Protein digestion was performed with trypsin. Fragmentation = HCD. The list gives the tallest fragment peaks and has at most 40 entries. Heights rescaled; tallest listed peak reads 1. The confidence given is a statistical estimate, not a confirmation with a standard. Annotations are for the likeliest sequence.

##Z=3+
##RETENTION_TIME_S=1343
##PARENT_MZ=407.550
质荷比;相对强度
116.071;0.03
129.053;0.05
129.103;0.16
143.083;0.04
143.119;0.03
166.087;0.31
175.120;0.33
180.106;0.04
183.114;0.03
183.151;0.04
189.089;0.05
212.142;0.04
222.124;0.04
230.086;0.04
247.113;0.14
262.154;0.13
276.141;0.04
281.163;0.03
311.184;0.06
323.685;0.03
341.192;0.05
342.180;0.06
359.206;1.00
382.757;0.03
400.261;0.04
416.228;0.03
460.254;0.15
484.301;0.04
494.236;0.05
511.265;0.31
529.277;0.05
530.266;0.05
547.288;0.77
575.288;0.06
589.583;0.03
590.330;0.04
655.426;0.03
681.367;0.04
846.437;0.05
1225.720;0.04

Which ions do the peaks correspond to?
175.12 y1
180.11 y3^2
183.11 b2-CH4SO
189.09 int(ST)
247.11 b2
262.15 y2
276.14 int(M(+15.99)K)
323.69 y6^2
341.19 y3-H2O
342.18 y3-NH3
359.21 y3
460.25 y4
529.28 y5-H2O
530.27 y5-NH3
547.29 y5
575.29 b5
846.44 y8

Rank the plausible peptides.
1) VM(+15.99)KEAVSTPSR - confident, 99%

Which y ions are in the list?
y1, y2, y3, y4, y5, y6 and y8.

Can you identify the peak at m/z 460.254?
At m/z 460.254: y4, corresponding to the last 4 residues (TPSR), charge 1+.